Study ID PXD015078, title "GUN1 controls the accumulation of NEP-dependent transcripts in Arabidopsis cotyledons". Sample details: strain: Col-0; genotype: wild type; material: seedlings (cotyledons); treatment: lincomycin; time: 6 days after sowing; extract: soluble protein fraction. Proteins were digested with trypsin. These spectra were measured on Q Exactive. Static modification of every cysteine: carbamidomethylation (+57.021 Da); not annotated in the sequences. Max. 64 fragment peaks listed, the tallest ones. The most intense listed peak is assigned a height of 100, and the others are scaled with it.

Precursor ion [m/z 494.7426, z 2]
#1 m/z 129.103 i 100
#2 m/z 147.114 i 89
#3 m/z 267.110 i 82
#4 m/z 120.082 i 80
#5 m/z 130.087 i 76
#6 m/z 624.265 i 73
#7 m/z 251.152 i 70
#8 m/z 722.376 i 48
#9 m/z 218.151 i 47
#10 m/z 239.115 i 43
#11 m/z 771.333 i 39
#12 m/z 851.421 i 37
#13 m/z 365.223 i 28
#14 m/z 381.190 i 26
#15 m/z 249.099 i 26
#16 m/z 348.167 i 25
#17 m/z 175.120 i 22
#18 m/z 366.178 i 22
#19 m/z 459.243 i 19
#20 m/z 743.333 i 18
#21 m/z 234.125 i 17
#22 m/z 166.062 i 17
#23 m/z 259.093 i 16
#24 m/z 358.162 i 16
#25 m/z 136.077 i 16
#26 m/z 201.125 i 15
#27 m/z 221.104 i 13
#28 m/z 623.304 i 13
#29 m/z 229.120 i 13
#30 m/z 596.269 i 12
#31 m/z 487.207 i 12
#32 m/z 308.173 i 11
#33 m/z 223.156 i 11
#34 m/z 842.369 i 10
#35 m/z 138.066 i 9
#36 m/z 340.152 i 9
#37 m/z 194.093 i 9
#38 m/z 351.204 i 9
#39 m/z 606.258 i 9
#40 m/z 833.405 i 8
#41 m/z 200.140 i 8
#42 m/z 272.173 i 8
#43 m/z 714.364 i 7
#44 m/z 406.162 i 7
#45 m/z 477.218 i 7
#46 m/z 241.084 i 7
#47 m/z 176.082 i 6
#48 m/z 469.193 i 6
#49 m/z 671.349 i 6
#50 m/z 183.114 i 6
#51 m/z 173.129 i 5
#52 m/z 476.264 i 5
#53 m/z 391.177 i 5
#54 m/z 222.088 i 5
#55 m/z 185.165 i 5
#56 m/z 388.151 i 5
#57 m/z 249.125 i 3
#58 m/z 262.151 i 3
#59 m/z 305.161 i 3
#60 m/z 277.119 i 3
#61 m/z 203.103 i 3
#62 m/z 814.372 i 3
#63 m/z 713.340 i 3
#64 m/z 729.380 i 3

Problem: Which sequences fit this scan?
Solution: HEVEEFAK, confident

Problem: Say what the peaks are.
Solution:
immonium F	120.082
y1-H2O	129.103
y1-NH3	130.087
y1	147.114
y2-H2O	200.140
y2-NH3	201.125
y2	218.151
internal EV	229.120
a2	239.115
internal EE-H2O	241.084
b2-H2O	249.099
internal EF-CO	249.125
internal EE	259.093
b2	267.110
internal EF	277.119
internal EVE-H2O	340.152
b3-H2O	348.167
internal EVE	358.162
y3	365.223
b3	366.178
internal EEF-H2O	388.151
internal EEF	406.162
b4-H2O	477.218
internal EVEE	487.207
a5	596.269
b5-H2O	606.258
y5	623.304
b5	624.265
y6	722.376
b6	771.333
a7	814.372
y7-H2O	833.405
b7	842.369
y7	851.421

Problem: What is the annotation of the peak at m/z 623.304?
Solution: m/z 623.304 corresponds to y5, i.e. the last 5 residues (EEFAK), charge 1+.

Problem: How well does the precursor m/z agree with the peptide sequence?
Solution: Compared with the calculated m/z (494.7404), the error amounts to +4.5 ppm.